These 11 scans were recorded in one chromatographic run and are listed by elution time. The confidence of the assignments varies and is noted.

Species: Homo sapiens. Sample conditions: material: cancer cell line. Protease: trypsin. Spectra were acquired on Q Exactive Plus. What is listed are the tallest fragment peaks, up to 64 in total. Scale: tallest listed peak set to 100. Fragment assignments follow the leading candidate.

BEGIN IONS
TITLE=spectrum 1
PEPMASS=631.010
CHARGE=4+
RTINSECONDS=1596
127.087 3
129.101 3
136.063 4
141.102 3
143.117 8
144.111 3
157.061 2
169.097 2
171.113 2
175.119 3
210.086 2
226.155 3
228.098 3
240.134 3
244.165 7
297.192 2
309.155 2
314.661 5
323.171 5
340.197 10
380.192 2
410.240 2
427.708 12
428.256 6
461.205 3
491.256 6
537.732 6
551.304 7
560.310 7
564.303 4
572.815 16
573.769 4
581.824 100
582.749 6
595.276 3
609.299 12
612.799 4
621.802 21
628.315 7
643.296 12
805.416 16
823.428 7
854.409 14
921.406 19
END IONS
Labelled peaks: [(143.117, "a2"), (171.113, "b2"), (175.119, "y1"), (240.134, "b3-H3PO4"), (314.661, "y6²⁺"), (427.708, "y8²⁺"), (491.256, "y5"), (628.315, "y6"), (854.409, "y8")]
Best candidate: GLS[Phospho]SAGGGS[Phospho]PHREDAQPEHSASAR (low); or GLSS[Phospho]AGGGS[Phospho]PHREDAQPEHSASAR (very low); or GLS[Phospho]S[Phospho]AGGGSPHREDAQPEHSASAR (very low)

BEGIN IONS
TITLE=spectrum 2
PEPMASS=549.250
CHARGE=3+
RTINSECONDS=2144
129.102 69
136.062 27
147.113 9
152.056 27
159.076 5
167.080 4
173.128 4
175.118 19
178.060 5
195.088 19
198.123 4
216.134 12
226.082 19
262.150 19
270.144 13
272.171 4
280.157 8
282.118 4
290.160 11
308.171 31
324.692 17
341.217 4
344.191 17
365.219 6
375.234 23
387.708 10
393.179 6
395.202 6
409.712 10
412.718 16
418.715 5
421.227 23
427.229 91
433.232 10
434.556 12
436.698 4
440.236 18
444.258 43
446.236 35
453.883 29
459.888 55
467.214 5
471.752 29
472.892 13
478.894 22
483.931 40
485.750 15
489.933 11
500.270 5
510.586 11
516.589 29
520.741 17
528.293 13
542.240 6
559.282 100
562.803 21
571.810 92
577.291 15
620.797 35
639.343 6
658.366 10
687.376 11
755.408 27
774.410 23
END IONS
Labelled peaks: [(175.118, "y1"), (262.150, "y2"), (282.118, "GHS internal"), (290.160, "b3-H2O"), (308.171, "b3"), (344.191, "y6-H3PO4²⁺"), (375.234, "y3"), (387.708, "y7-H3PO4²⁺"), (393.179, "y6²⁺"), (395.202, "b4"), (436.698, "y7²⁺"), (444.258, "y4-H3PO4"), (516.589, "parent-H3PO4³⁺"), (520.741, "y9-H3PO4²⁺"), (559.282, "y5-H3PO4"), (620.797, "y11-H3PO4²⁺"), (687.376, "y6-H3PO4"), (774.410, "y7-H3PO4")]
Best candidate: LGHSLS[Phospho]VSKDS[Phospho]ISR (very high)

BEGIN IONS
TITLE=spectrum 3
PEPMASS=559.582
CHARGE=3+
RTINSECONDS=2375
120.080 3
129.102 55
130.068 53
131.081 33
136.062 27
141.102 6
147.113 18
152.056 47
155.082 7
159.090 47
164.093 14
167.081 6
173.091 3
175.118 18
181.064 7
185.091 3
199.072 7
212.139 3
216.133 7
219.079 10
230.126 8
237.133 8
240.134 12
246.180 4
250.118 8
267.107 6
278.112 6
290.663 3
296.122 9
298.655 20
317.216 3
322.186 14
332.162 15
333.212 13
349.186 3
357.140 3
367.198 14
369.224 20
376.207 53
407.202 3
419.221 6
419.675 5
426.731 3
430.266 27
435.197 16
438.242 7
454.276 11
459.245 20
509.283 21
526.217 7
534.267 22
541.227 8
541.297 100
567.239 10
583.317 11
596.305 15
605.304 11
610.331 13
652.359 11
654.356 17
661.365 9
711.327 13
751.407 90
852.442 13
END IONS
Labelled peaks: [(129.102, "y1-H2O"), (131.081, "a2"), (147.113, "y1"), (159.090, "immonium W"), (317.216, "y3"), (357.140, "b4-H3PO4"), (367.198, "y7-H2O²⁺"), (376.207, "y7²⁺"), (426.731, "y8²⁺"), (435.197, "PAEH internal"), (454.276, "y4"), (534.267, "PAEHV internal"), (541.227, "b6-H3PO4"), (583.317, "y5"), (605.304, "PAEHVA internal"), (654.356, "y6"), (751.407, "y7")]
Best candidate: SAES[Phospho]PSWTPAEHVAK (moderate); or S[Phospho]AESPSWTPAEHVAK (very low)

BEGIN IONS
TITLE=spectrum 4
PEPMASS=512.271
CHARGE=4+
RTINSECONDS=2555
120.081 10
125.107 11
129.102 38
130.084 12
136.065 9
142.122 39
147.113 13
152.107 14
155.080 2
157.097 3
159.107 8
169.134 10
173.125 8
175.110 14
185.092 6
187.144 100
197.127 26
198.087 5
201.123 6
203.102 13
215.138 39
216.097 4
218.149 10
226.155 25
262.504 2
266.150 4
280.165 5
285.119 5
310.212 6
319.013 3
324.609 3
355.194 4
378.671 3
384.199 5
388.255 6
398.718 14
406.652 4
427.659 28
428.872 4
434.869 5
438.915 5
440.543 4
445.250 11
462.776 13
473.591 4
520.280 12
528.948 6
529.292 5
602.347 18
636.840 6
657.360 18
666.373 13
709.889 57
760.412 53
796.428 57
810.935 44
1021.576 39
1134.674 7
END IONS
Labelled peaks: [(129.102, "y1-H2O"), (130.084, "y1-NH3"), (147.113, "y1"), (157.097, "PS-CO internal"), (185.092, "PS internal"), (187.144, "a2"), (197.127, "b2-H2O"), (198.087, "SQ-H2O internal"), (201.123, "y2-NH3"), (203.102, "TT internal"), (215.138, "b2"), (216.097, "SQ internal"), (218.149, "y2"), (226.155, "PK internal"), (266.150, "y8³⁺"), (310.212, "b3-H2O"), (388.255, "y4"), (398.718, "y8²⁺"), (602.347, "y12-H3PO4²⁺"), (666.373, "y13-H3PO4²⁺"), (709.889, "y14-H3PO4²⁺"), (760.412, "y15-H3PO4²⁺"), (796.428, "y8"), (810.935, "y16-H3PO4²⁺"), (1021.576, "y10")]
Best candidate: LTLTTSQS[Phospho]LPKPSSHGLAK (very high)

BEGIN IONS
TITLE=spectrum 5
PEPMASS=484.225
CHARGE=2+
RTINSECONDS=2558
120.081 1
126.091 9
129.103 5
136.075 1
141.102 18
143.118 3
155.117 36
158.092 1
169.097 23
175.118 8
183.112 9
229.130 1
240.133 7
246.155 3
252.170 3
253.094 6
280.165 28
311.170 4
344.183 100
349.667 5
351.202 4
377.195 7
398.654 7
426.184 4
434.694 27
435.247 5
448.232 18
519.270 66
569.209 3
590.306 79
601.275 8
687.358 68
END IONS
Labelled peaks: [(141.102, "PA-CO internal"), (158.092, "y1-NH3"), (169.097, "PA internal"), (175.118, "y1"), (183.112, "b2-H3PO4"), (229.130, "y2-NH3"), (240.133, "PAA internal"), (246.155, "y2"), (253.094, "a2"), (280.165, "b3-H3PO4"), (311.170, "PAAA internal"), (344.183, "y7²⁺"), (351.202, "b4-H3PO4"), (377.195, "y3"), (448.232, "y4"), (519.270, "y5"), (590.306, "y6"), (687.358, "y7")]
Best candidate: S[Phospho]LPAAAMAR (very high)

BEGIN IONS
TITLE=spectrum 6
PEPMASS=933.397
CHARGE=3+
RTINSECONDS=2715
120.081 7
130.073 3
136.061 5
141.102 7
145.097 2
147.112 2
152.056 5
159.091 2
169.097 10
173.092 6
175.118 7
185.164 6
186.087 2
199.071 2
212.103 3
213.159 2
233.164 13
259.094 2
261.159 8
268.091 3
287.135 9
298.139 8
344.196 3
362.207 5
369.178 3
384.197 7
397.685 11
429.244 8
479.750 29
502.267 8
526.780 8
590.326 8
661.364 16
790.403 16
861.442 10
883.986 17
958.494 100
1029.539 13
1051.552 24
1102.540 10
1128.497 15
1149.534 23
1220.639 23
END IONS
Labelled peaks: [(120.081, "immonium F"), (141.102, "AP-CO internal"), (169.097, "AP internal"), (175.118, "y1"), (185.164, "a2"), (186.087, "GQ internal"), (213.159, "b2"), (259.094, "EE internal"), (298.139, "EAP internal"), (369.178, "EAPA internal"), (479.750, "y10²⁺"), (590.326, "y6"), (661.364, "y7"), (790.403, "y8"), (861.442, "y9"), (958.494, "y10"), (1029.539, "y11"), (1128.497, "b10")]
Best candidate: VIGQDHDFSESS[Phospho]EEEAPAEASSGALR (low); or VIGQDHDFSES[Phospho]SEEEAPAEASSGALR (very low); or VIGQDHDFS[Phospho]ESSEEEAPAEASSGALR (very low)

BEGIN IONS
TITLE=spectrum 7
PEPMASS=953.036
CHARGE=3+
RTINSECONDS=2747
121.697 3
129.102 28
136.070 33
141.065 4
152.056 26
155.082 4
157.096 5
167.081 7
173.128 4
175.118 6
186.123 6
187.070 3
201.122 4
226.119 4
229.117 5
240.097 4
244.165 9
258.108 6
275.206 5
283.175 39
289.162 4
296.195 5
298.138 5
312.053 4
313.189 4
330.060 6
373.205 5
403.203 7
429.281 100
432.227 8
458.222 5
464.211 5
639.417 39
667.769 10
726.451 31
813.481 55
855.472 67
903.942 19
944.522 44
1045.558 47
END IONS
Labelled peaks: [(129.102, "y1-H2O"), (155.082, "PG internal"), (186.123, "GK internal"), (201.122, "a2"), (229.117, "b2"), (275.206, "y2"), (283.175, "PGK internal"), (298.138, "b3-H3PO4"), (429.281, "y4"), (639.417, "y6"), (726.451, "y7"), (813.481, "y8"), (944.522, "y9"), (1045.558, "y10")]
Best candidate: LDS[Phospho]SEMDHS[Phospho]ENEDYTMSSPLPGKK (low); or LDS[Phospho]S[Phospho]EMDHSENEDYTMSSPLPGKK (very low); or LDSS[Phospho]EMDHS[Phospho]ENEDYTMSSPLPGKK (very low)

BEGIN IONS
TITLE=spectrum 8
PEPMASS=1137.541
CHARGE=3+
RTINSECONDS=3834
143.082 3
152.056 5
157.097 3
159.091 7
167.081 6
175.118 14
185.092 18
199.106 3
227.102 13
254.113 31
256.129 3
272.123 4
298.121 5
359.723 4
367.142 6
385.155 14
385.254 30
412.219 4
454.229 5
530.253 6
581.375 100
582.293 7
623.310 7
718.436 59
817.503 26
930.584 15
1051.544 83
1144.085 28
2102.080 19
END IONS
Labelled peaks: [(157.097, "a2"), (159.091, "immonium W"), (167.081, "b2-H2O"), (175.118, "y1"), (185.092, "b2"), (199.106, "PE-CO internal"), (227.102, "PE internal"), (254.113, "b3-H2O"), (272.123, "b3"), (359.723, "y6²⁺"), (385.155, "b4-H2O"), (385.254, "y3"), (454.229, "PELN internal"), (581.375, "y5"), (718.436, "y6"), (817.503, "y7"), (930.584, "y8"), (1051.544, "y19²⁺"), (2102.080, "y19")]
Best candidate: SPSMPS[Phospho]LNQTWPELNQSSEDTAIVHPVPIR (low); or SPSMPSLNQT[Phospho]WPELNQSSEDTAIVHPVPIR (very low); or SPS[Phospho]MPSLNQTWPELNQSSEDTAIVHPVPIR (very low); or S[Phospho]PSMPSLNQTWPELNQSSEDTAIVHPVPIR (very low)

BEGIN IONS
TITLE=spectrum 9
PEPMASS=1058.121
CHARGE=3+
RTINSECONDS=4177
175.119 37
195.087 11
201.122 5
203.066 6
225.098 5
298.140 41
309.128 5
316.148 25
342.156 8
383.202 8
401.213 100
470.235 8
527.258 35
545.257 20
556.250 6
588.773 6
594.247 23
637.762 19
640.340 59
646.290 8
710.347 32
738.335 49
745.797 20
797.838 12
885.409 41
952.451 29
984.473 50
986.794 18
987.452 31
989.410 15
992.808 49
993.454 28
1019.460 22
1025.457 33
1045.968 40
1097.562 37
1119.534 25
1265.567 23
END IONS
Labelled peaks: [(175.119, "y1"), (195.087, "GH internal"), (201.122, "SL internal"), (203.066, "b2"), (225.098, "SH internal"), (298.140, "b3-H2O"), (316.148, "b3"), (342.156, "GHF internal"), (383.202, "y3-H2O"), (401.213, "y3"), (470.235, "y4-H3PO4"), (527.258, "y5-H3PO4"), (594.247, "y10-H3PO4²⁺"), (637.762, "y11-H3PO4²⁺"), (640.340, "y6-H3PO4"), (710.347, "a7"), (738.335, "b7"), (745.797, "y13-H3PO4²⁺"), (885.409, "b8"), (984.473, "b9"), (989.410, "y18-H3PO4²⁺"), (1025.457, "parent-H3PO4³⁺"), (1045.968, "y19-H3PO4²⁺"), (1097.562, "b10"), (1265.567, "b23-H2O²⁺")]
Best candidate: DSLLDGHFVLATLSDTDSHS[Phospho]QDLGS[Phospho]PER (high); or DSLLDGHFVLATLSDTDS[Phospho]HSQDLGS[Phospho]PER (very low)

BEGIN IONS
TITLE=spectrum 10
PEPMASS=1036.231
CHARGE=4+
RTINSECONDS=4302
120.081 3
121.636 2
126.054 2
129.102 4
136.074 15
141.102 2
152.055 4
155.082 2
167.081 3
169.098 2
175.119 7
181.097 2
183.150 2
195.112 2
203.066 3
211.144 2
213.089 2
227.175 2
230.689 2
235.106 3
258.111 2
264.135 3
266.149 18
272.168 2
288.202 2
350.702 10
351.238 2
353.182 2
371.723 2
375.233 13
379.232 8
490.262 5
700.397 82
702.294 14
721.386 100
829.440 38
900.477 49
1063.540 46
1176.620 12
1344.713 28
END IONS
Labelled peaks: [(136.074, "immonium Y"), (141.102, "PA-CO internal"), (155.082, "PG internal"), (169.098, "PA internal"), (175.119, "y1"), (183.150, "LP-CO internal"), (195.112, "PP internal"), (203.066, "DS internal"), (211.144, "LP internal"), (227.175, "LL internal"), (235.106, "YA internal"), (266.149, "PPA internal"), (288.202, "y2"), (350.702, "y6²⁺"), (353.182, "SPPA internal"), (375.233, "y3"), (379.232, "PPAL internal"), (490.262, "y4"), (700.397, "y6"), (702.294, "b13²⁺"), (721.386, "y13²⁺"), (829.440, "y7"), (900.477, "y8"), (1063.540, "y9"), (1176.620, "y10"), (1344.713, "y12")]
Best candidate: ADS[Phospho]HEGEVAEGKLPS[Phospho]PPGPQELLDSPPALYAEPLDSLR (low); or ADS[Phospho]HEGEVAEGKLPSPPGPQELLDS[Phospho]PPALYAEPLDSLR (very low)

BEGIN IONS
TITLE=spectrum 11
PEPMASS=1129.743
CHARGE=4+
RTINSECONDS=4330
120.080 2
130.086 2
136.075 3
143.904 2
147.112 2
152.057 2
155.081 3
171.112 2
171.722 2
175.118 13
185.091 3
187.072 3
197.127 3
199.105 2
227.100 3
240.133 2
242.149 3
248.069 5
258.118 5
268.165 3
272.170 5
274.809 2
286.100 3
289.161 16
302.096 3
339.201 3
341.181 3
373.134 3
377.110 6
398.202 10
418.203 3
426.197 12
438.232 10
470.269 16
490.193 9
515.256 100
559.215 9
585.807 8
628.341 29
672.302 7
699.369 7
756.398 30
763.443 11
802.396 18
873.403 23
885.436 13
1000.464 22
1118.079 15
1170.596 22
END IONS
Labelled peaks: [(120.080, "immonium F"), (171.112, "AV internal"), (175.118, "y1"), (185.091, "PS internal"), (187.072, "DA internal"), (199.105, "EP-CO internal"), (227.100, "EP internal"), (242.149, "LQ internal"), (248.069, "b2"), (289.161, "y2"), (302.096, "DAD internal"), (339.201, "GALP internal"), (341.181, "y6-H2O²⁺"), (373.134, "DQE internal"), (377.110, "b3"), (418.203, "y3"), (490.193, "b4"), (515.256, "y4"), (628.341, "y5"), (699.369, "y6"), (756.398, "y7"), (885.436, "y8"), (1000.464, "y9")]
Best candidate: SC[Carbamidomethyl]ELFS[Phospho]IIDVDADQEPSQS[Phospho]PPRSEAVLQQEDEGALPENR (very low); or SC[Carbamidomethyl]ELFSIIDVDADQEPSQS[Phospho]PPRS[Phospho]EAVLQQEDEGALPENR (very low); or SC[Carbamidomethyl]ELFSIIDVDADQEPS[Phospho]QS[Phospho]PPRSEAVLQQEDEGALPENR (very low); or SC[Carbamidomethyl]ELFS[Phospho]IIDVDADQEPSQSPPRS[Phospho]EAVLQQEDEGALPENR (very low)